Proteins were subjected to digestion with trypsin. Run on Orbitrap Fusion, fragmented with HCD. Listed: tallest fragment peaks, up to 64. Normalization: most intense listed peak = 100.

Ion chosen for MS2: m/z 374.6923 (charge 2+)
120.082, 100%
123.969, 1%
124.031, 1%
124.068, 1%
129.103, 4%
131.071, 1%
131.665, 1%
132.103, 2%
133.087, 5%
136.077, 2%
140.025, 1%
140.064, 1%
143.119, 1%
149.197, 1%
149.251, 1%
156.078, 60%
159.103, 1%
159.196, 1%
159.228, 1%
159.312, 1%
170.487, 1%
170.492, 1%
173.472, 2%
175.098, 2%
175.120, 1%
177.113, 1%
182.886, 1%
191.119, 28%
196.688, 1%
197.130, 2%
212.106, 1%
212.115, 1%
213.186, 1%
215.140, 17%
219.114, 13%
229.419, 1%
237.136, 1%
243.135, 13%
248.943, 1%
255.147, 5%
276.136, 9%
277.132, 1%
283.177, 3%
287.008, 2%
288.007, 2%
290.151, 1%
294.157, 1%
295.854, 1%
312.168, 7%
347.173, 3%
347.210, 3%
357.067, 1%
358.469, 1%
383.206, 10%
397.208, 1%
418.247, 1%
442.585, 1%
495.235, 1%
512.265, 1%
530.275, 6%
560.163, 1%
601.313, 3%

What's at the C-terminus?
Residue: histidine (H).

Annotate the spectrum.
immonium F 120.082
y1 156.078
a2 191.119
b2 219.114
y4 383.206
int. FAG 276.136
y3 312.168
y5 530.275
y2 255.147
int. AFAG 347.173
y6 601.313
int. AFA 290.151
y2-18 237.136
y3-18 294.157

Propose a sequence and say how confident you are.
FAFAGVH (confident, 99%)